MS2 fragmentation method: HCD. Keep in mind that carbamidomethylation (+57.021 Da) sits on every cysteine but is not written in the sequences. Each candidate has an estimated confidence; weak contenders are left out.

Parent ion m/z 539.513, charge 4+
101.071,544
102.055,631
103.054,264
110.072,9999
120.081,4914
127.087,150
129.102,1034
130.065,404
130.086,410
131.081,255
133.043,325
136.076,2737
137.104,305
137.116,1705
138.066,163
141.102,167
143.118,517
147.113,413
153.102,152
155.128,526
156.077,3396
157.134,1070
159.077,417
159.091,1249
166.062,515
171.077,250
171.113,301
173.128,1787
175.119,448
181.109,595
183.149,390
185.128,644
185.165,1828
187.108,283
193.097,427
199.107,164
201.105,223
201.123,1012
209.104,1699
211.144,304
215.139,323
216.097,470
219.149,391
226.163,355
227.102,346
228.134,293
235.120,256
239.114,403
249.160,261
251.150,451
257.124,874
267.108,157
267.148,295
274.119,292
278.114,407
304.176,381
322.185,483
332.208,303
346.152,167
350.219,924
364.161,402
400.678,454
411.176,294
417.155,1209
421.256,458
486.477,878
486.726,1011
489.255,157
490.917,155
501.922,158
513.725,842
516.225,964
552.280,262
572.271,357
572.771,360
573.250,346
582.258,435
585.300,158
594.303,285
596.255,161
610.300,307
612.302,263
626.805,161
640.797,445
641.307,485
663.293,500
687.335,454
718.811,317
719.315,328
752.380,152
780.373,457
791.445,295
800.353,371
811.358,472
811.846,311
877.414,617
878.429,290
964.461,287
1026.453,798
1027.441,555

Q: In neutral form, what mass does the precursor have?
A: 2154.023 Da, obtained as 4 × (m/z − 1.00728).

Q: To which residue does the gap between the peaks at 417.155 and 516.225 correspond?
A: Peak-to-peak difference 99.070; matches valine (V), residue mass 99.068.

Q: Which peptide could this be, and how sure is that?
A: VIHALGQSWHPEHFVCTH, near certain, 99%

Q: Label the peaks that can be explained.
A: imm. Q (101.071); imm. E (102.055); imm. H (110.072); imm. F (120.081); imm. C(cam) (133.043); y1-H2O (138.066); int. LG-CO (143.118); y1 (156.077); int. AL-CO (157.134); imm. W (159.091); int. LG (171.113); int. HA-CO (181.109); int. AL (185.128); a2 (185.165); int. PE-CO (199.107); int. HA (209.104); int. QS (216.097); int. PE (227.102); int. HP (235.120); y2-H2O (239.114); int. IH (251.150); y2 (257.124); int. EH (267.108); int. SW (274.119); int. IHA (322.185); b3-H2O (332.208); int. HPE-H2O (346.152); b3 (350.219); int. HPE (364.161); y6(2+) (400.678); int. SWH (411.176); y3 (417.155); b4 (421.256); y16(4+) (486.477); y16(4+) isotope (486.726); y8(2+) (513.725); y4 (516.225); y9-H2O(2+) (573.250); y9(2+) (582.258); int. PEHFV (610.300); y5 (663.293); y11(2+) (718.811); y11(2+) isotope (719.315); y6 (800.353); y13(2+) (811.358); y8 (1026.453)